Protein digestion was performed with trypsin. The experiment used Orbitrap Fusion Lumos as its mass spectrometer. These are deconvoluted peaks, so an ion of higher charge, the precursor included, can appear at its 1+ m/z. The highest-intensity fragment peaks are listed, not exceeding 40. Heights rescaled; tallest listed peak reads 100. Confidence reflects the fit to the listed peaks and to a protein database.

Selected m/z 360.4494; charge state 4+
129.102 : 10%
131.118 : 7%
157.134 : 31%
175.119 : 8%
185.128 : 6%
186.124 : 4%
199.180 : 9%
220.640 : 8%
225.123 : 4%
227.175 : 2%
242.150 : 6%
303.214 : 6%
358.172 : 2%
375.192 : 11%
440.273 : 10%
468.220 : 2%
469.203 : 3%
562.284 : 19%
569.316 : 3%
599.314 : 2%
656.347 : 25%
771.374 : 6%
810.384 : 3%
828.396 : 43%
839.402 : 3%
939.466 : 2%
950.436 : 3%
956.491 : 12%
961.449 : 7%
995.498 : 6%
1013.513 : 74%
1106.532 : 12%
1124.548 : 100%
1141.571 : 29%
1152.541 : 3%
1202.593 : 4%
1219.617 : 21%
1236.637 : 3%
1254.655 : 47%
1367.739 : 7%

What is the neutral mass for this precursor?
1437.768 Da = 4 × (m/z − 1.00728).

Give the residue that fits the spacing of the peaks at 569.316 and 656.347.
For a gap of 87.031, the match is serine (S), with residue mass 87.032.

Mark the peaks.
- 175.119: y1
- 303.214: y2
- 440.273: y3
- 220.640: y3^2
- 569.316: y4
- 656.347: y5
- 771.374: y6
- 828.396: y7
- 956.491: y8
- 1013.513: y9
- 1141.571: y10
- 1254.655: y11
- 1367.739: y12
- 185.128: b2
- 810.384: y7-H2O
- 939.466: y8-NH3
- 995.498: y9-H2O
- 1124.548: y10-NH3
- 562.284: y10-H2O^2
- 1236.637: y11-H2O
- 157.134: a2
- 186.124: internal-GK
- 199.180: internal-LL-CO
- 227.175: internal-LL
- 242.150: internal-LQ
- 358.172: internal-GKGD

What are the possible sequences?
ALLQGKGDSEHKR [near certain]

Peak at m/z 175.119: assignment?
m/z 175.119 is due to y1, that is, the last residue (R), charge 1+.

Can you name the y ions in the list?
y1, y2, y3, y4, y5, y6, y7, y8, y9, y10, y11 and y12.

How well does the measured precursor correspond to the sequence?
From the calculated m/z, 360.4495, an error of -0.2 ppm follows.

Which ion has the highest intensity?
That's y10-NH3 at m/z 1124.548, in other words the last 10 residues (QGKGDSEHKR), charge 1+ after loss of ammonia.